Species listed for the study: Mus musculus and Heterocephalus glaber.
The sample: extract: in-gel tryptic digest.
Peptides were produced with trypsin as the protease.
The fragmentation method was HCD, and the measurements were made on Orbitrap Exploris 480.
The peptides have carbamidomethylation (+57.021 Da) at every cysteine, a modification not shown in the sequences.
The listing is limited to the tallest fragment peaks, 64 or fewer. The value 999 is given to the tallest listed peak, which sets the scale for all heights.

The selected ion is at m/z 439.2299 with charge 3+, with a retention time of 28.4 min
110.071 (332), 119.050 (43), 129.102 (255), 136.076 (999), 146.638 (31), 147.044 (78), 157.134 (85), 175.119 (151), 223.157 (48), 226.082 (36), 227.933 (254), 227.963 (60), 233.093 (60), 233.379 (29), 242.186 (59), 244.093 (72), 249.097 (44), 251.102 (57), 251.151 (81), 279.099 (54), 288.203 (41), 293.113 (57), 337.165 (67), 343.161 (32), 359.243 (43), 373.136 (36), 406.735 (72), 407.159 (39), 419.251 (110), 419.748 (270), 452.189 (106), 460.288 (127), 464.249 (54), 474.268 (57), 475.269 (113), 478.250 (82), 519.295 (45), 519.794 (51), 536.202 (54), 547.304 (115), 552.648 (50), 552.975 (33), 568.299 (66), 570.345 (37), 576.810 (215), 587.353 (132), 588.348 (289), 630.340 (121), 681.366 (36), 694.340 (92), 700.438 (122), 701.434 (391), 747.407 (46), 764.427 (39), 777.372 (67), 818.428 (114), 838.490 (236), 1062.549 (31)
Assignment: YDAQHLQTALR 0.99
Elemental formula: C57H90N18O18; Theoretical neutral mass: 1314.6680 Da; Precursor error: -0.1 ppm; Explained intensity: 58%; Bond coverage: 9 of 10; Source protein: Golgi SNAP receptor complex member 2 (Gosr2, G5BMY3); Residues: 75-85; Organism: Heterocephalus glaber; Residues whose order the peaks leave open: A3-Q4
Marked peaks:
110.071 332 imm(H)
119.050 43 ?
129.102 255 ?
136.076 999 imm(Y)
146.638 31 ?
147.044 78 ?
157.134 85 ?
175.119 151 y1
223.157 48 HL-CO internal
226.082 36 ?
227.933 254 ?
227.963 60 ?
233.093 60 ?
233.379 29 ?
242.186 59 ?
244.093 72 ?
249.097 44 ?
251.102 57 a2
251.151 81 HL internal
279.099 54 b2
288.203 41 y2
293.113 57 ?
337.165 67 AQH internal
343.161 32 ?
359.243 43 y3
373.136 36 ?
406.735 72 ?
407.159 39 ?
419.251 110 ?
419.748 270 y7^2
452.189 106 DAQH internal
460.288 127 y4
464.249 54 ?
474.268 57 ?
475.269 113 y8-NH3^2
478.250 82 ?
519.295 45 y9^2
519.794 51 y9^2 13C
536.202 54 ?
547.304 115 ?
552.648 50 ?
552.975 33 ?
568.299 66 y10-NH3^2
570.345 37 ?
576.810 215 y10^2
587.353 132 ?
588.348 289 y5
630.340 121 ?
681.366 36 ?
694.340 92 ?
700.438 122 ?
701.434 391 y6
747.407 46 ?
764.427 39 ?
777.372 67 ?
818.428 114 ?
838.490 236 y7
1062.549 31 ?